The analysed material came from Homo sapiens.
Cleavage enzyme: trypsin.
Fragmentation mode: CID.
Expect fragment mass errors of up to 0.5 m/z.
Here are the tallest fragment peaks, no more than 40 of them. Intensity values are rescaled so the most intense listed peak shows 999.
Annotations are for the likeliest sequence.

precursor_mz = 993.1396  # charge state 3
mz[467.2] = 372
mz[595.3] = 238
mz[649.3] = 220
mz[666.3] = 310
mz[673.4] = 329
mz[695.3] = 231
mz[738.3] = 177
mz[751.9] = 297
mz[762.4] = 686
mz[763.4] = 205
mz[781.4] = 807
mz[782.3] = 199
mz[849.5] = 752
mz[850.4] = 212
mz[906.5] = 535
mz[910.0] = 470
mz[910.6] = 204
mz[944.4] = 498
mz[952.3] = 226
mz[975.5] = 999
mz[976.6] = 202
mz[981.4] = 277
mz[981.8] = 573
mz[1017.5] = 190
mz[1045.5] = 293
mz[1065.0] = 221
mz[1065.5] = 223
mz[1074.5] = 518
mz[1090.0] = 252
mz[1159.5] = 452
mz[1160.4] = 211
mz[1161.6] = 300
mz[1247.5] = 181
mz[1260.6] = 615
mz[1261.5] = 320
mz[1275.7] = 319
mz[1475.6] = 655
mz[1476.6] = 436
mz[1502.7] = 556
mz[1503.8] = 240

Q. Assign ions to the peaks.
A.
467.2 y3
595.3 y4
666.3 y5
781.4 y6
944.4 y7
1045.5 y8
1159.5 y9
1260.6 y10
1475.6 y12
738.3 y12(2+)
952.3 y17(2+)
1065.0 y20(2+)
762.4 b4
849.5 b5
906.5 b6
1074.5 b8
1161.6 b9
1275.7 b10
1502.7 b13
751.9 b13(2+)
910.0 b16(2+)
1017.5 b18(2+)
1090.0 b19-H2O(2+)
649.3 b3 or y5-NH3
695.3 b12(2+) or y11(2+)
782.3 y6+i
850.4 b5+i
1160.4 y9+i
1261.5 y10+i
1476.6 y12+i
1503.8 b13+i

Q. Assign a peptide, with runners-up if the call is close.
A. (+304.21)-SQELSGPASNGGISQTNTYDAQYER
Estimated confidence: 0.99

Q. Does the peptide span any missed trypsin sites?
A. None present.